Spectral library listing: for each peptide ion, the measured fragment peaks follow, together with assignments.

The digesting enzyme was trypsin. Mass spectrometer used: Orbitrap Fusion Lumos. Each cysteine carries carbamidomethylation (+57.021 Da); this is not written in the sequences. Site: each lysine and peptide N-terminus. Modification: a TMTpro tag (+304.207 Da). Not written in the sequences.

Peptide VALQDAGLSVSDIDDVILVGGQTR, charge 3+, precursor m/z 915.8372
175.119: 41 <y1>,
226.809: 208,
226.825: 1000,
233.278: 36,
240.133: 61,
240.980: 34,
243.408: 44,
244.092: 76 <int(QD)>,
276.165: 47 <y2>,
294.705: 38,
296.605: 41,
344.144: 42 <int(DID)>,
357.175: 45 <int(LQD)>,
358.733: 116,
360.103: 119,
371.154: 35,
388.284: 33,
389.163: 51 <int(SVSD)>,
404.281: 186 <b1>,
416.247: 370,
431.139: 202,
451.319: 111,
451.764: 209,
461.244: 98 <y4>,
475.317: 223 <b2>,
480.274: 299,
518.266: 566 <y5>,
530.206: 178,
536.818: 54,
546.201: 47,
571.328: 160,
580.335: 118,
588.402: 281 <b3>,
617.332: 201 <y6>,
620.861: 94,
658.265: 48,
705.874: 35,
716.458: 217 <b4>,
730.416: 385 <y7>,
745.419: 59,
756.455: 84,
831.486: 225 <b5>,
843.500: 280 <y8>,
893.952: 50,
902.518: 195 <b6>,
942.570: 116 <y9>,
959.542: 441 <b7>,
1057.596: 117 <y10>,
1060.612: 51,
1072.625: 223 <b8>,
1141.649: 96 <b9-H2O>,
1156.095: 37,
1159.662: 73 <b9>,
1164.725: 36,
1172.620: 215 <y11>,
1240.710: 84 <b10-H2O>,
1285.702: 61 <y12>,
1286.710: 79 <y12 isotope>,
1400.735: 64 <y13>,
1487.761: 169 <y14>,
1673.859: 58 <y16>,
1804.918: 35,
2037.175: 37,
2414.070: 35
Certainty: firm

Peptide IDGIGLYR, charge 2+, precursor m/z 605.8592
120.080: 74,
136.075: 166 <Imm-Y>,
175.118: 116 <y1>,
202.081: 20,
206.091: 19,
226.821: 209,
232.176: 45,
233.179: 74,
271.175: 20,
302.191: 44,
305.213: 81 <cleaved tag>,
320.122: 20,
321.154: 76 <y2-NH3>,
336.224: 18,
338.181: 28 <y2>,
388.286: 26,
390.237: 18,
390.303: 31 <a1>,
404.282: 51,
418.296: 144 <b1>,
423.254: 19,
451.319: 116,
475.319: 73,
483.267: 18,
507.337: 35,
508.291: 20 <y4>,
508.339: 376,
515.295: 18,
532.339: 148,
533.323: 117 <b2>,
575.381: 43,
590.342: 57 <b3>,
596.835: 34,
602.373: 46,
603.376: 450,
622.386: 34,
630.393: 43,
661.365: 34 <y6-NH3>,
678.391: 687 <y6>,
703.430: 36 <b4>,
716.459: 187,
734.393: 18,
739.390: 23,
745.385: 20,
759.445: 20,
760.449: 173 <b5>,
770.477: 22,
793.419: 54 <y7>,
810.424: 53,
845.500: 104,
873.532: 79 <b6>,
906.502: 29,
914.528: 29,
923.511: 26,
932.534: 35,
978.531: 62,
1032.547: 140,
1033.549: 165,
1046.578: 45,
1049.573: 606,
1050.571: 1000,
1054.582: 233,
1079.567: 73,
1155.945: 18
Certainty: firm

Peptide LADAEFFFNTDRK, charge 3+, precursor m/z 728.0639
120.080: 135 <Imm-F>,
226.814: 88,
226.830: 59,
230.170: 57,
232.176: 85,
304.213: 128 <y2++>,
305.213: 167 <cleaved tag>,
388.287: 58,
390.301: 65 <a1>,
418.297: 190 <b1>,
447.283: 59,
451.321: 157 <y1>,
489.334: 65 <b2>,
590.387: 36 <y2-NH3>,
604.360: 205 <b3>,
607.418: 76 <y2>,
675.399: 65 <b4>,
689.872: 50 <y8++>,
690.373: 52 <y8++ isotope>,
705.419: 39 <y3-NH3>,
789.912: 105 <y10++>,
790.414: 154 <y10++ isotope>,
797.405: 38,
804.439: 217 <b5>,
806.467: 43 <y4-NH3>,
856.412: 86,
875.437: 82,
875.939: 113,
882.941: 47 <y12++>,
883.443: 92 <y12++ isotope>,
920.513: 44 <y5-NH3>,
939.985: 46,
951.505: 94 <b6>,
976.004: 49,
976.509: 68,
1003.010: 147,
1011.018: 138,
1011.519: 596,
1012.021: 1000,
1014.027: 232,
1219.605: 42,
1231.678: 56 <y7>,
1378.744: 53 <y8>,
1379.743: 68 <y8 isotope>,
1418.684: 74,
1419.684: 128,
1507.787: 42 <y9>,
1578.819: 39 <y10>,
1579.822: 48 <y10 isotope>,
1589.731: 46,
1590.732: 49,
1604.728: 42,
1605.752: 40,
1606.725: 37,
1694.856: 44,
1764.885: 47 <y12>,
1765.880: 66 <y12 isotope>,
1791.865: 45,
1844.884: 76,
1860.903: 104,
1861.902: 207,
1862.903: 323,
1870.918: 110,
1891.891: 66
Certainty: firm

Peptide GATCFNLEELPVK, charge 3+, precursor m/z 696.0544
201.123: 37,
226.811: 192,
226.827: 632,
230.170: 45,
233.180: 50,
240.171: 38,
241.081: 45,
259.092: 48,
262.118: 38,
268.165: 78,
305.214: 189 <cleaved tag>,
324.223: 112 <y3++>,
375.708: 57,
388.287: 246,
396.235: 47,
397.207: 82,
431.754: 77,
433.273: 73 <b2>,
434.258: 209,
436.257: 34,
451.320: 696 <y1>,
452.284: 60,
477.096: 33,
533.326: 78,
534.777: 99,
550.386: 256 <y2>,
553.329: 179,
562.353: 58,
580.367: 93,
581.325: 479,
583.284: 178,
610.351: 145,
632.389: 191,
647.441: 349 <y3>,
651.441: 165,
666.415: 113,
667.392: 141,
668.384: 165,
694.410: 1000,
718.405: 36,
745.481: 47,
762.468: 39,
763.438: 48,
766.440: 64,
772.960: 73,
779.497: 68,
791.460: 38,
812.428: 145,
813.429: 175 <a5>,
837.489: 37,
841.420: 60 <b5>,
862.497: 334,
877.479: 40,
893.515: 37,
895.491: 79,
902.008: 43,
902.510: 78,
955.464: 119 <b6>,
961.566: 112,
1091.516: 89,
1156.040: 34,
1305.615: 42,
1484.797: 38,
1522.258: 35
Certainty: firm